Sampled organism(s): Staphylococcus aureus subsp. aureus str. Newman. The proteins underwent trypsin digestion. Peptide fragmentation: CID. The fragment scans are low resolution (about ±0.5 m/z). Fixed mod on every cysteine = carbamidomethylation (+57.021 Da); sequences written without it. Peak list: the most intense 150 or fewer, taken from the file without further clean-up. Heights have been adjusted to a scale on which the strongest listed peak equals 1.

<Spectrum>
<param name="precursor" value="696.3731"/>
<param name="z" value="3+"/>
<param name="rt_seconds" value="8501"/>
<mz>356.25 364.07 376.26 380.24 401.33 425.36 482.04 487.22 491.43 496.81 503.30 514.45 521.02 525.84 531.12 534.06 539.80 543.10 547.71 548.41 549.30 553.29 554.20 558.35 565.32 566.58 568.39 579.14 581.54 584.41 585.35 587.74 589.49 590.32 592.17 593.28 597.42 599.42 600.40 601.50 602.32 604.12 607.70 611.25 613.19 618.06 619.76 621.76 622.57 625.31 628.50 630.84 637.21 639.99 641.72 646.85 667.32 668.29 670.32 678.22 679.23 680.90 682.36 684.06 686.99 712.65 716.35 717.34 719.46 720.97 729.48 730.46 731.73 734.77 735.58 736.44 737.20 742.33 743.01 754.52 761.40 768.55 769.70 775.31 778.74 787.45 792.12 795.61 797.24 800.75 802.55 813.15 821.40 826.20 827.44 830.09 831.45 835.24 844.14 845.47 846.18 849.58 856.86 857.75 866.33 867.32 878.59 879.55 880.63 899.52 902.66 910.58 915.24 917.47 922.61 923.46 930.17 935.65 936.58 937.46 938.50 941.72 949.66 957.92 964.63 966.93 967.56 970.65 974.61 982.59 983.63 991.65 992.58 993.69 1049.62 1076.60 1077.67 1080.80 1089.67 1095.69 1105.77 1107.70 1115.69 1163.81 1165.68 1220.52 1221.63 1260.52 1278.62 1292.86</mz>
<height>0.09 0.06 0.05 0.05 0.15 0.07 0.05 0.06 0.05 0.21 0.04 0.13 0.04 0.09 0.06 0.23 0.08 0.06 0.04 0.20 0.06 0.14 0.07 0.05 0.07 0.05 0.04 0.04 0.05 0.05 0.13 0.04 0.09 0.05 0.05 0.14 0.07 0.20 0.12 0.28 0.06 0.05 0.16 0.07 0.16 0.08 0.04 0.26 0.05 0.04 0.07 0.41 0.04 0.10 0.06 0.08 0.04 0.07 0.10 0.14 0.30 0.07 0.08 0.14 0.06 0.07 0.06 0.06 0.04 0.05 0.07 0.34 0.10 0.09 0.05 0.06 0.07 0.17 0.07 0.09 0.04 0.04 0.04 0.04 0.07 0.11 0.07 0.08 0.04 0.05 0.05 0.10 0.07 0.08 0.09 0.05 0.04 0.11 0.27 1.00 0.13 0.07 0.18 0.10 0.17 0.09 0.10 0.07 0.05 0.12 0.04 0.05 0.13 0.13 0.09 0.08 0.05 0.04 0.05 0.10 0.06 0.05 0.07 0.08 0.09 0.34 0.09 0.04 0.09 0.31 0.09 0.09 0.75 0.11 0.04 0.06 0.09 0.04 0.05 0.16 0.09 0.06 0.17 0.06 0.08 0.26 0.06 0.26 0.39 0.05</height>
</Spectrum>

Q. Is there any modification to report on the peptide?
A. Yes, the peptide carries a heavy SILAC label on K2 and a heavy SILAC label on K17.

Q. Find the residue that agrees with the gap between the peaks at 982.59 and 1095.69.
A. Gap 113.10: leucine or isoleucine (L/I), residue mass 113.08.

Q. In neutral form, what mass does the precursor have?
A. It comes to 2086.097 Da, via (m/z − 1.00728) × 3.

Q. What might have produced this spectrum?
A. EK[Label:13C(6)15N(2)]VNQFLDLFDESLFVK[Label:13C(6)15N(2)] - near certain

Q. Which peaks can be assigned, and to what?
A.
401.33 y3
496.81 y8(2+)
514.45 y4
548.41 b9(2+)
553.29 y9(2+)
601.50 y5
602.32 y5 isotope
679.23 b11(2+)
730.46 y6
736.44 b6-H2O
754.52 b6
787.45 b13(2+)
844.14 b14(2+)
845.47 y7
917.47 b15(2+)
966.93 b16(2+)
982.59 b8
983.63 b8 isotope
992.58 y8
993.69 y8 isotope
1077.67 b9-H2O
1095.69 b9
1105.77 y9

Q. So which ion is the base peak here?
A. The ion observed at m/z 845.47 is y7. It represents the last 7 residues (DESLFVK), charge 1+.

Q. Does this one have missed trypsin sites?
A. No missed sites.